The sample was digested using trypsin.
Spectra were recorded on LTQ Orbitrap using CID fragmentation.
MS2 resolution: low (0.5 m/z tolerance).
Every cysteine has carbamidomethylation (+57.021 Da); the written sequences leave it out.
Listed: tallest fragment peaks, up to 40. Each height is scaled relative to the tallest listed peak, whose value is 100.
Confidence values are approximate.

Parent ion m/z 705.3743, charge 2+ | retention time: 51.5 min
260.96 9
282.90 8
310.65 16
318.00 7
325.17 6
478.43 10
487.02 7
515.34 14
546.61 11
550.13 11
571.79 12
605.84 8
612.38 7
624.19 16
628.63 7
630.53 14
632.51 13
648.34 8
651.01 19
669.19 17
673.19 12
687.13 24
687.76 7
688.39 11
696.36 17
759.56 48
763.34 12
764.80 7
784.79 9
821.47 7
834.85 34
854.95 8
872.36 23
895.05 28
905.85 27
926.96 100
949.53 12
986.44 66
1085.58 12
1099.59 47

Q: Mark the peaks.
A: 282.90 = a2, 515.34 = y4, 550.13 = y9++, 612.38 = y5-H2O, 696.36 = precursor-H2O++, 759.56 = y6, 763.34 = b6-NH3, 872.36 = y7, 986.44 = y8, 1099.59 = y9

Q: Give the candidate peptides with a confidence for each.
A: YFINIEDILNR - secure, 99%